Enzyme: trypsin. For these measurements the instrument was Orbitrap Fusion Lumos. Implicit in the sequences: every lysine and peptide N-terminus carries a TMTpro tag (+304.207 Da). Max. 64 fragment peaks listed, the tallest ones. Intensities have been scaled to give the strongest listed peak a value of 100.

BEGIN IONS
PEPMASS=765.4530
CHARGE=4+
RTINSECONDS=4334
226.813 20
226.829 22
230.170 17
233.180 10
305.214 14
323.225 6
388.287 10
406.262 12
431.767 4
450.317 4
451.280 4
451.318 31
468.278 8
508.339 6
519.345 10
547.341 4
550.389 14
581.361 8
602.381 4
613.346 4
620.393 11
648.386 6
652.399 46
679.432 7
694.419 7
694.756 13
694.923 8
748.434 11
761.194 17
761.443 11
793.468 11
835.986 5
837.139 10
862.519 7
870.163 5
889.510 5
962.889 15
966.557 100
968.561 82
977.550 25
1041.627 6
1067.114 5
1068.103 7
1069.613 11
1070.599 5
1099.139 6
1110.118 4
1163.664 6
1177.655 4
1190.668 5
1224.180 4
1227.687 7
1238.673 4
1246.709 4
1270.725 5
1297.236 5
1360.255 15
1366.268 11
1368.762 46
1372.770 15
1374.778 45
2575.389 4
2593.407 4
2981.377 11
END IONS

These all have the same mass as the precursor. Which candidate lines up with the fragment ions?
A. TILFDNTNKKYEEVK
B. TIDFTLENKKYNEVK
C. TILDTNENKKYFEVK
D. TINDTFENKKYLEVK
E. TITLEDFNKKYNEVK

The answer is E. Compare the matched b and y ions: 9 for A, 13 for B, 9 for C, 9 for D and 19 for E.

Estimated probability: 99%
Peak labels:
451.318,y1
550.389,y2
679.432,y3
793.468,y4
694.923,y6^2
1041.627,y9^2
694.756,y9^3
1099.139,y10^2
1163.664,y11^2
1270.725,y13^2
406.262,b1
519.345,b2
620.393,b3
862.519,b5
977.550,b6
1238.673,b8
835.986,b9^2
837.139,b13^3
870.163,b14^3
602.381,b3-H2O
1246.709,b13-NH3^2
761.194,precursor-NH3^4
694.419,int(FNK)
305.214,tag ion
761.443,precursor-NH3^4 M+1